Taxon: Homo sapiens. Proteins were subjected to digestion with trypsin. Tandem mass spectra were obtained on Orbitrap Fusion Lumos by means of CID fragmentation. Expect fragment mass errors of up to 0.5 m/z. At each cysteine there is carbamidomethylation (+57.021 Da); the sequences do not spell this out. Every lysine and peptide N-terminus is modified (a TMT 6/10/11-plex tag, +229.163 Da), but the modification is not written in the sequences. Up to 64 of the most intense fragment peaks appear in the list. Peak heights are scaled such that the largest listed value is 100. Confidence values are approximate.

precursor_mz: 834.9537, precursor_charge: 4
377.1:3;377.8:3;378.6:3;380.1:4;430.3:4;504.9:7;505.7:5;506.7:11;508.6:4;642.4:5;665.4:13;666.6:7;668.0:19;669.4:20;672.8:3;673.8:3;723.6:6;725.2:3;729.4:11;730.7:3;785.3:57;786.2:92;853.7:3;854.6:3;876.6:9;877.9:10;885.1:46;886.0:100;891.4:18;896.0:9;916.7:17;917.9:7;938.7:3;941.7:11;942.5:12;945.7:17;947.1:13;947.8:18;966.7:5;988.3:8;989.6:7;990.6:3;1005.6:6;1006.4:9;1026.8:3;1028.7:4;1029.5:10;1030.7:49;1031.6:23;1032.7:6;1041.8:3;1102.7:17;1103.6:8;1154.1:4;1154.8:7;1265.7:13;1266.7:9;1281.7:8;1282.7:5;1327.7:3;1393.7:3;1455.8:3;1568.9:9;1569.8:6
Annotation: 966.7 (y6) | 1281.7 (y9) | 885.1 (y13 2+) | 941.7 (y14 2+) | 1005.6 (y15 2+) | 1154.1 (y18 2+) | 430.3 (b2) | 916.7 (b6) | 1030.7 (b7) | 1327.7 (b10) | 1455.8 (b11) | 1568.9 (b12) | 785.3 (b12 2+) | 947.1 (b15 2+) | 1028.7 (b16 2+) | 1031.6 (b7 13C) | 1282.7 (y9 13C) | 1569.8 (b12 13C)
Possible sequences:
  TVLELMNPEAQLPQVYPFAADLYQK - probable
Matched intensity: 34%
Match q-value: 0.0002
Source protein: Ras GTPase-activating-like protein IQGAP1 (IQGAP1, P46940)
Location: 407-431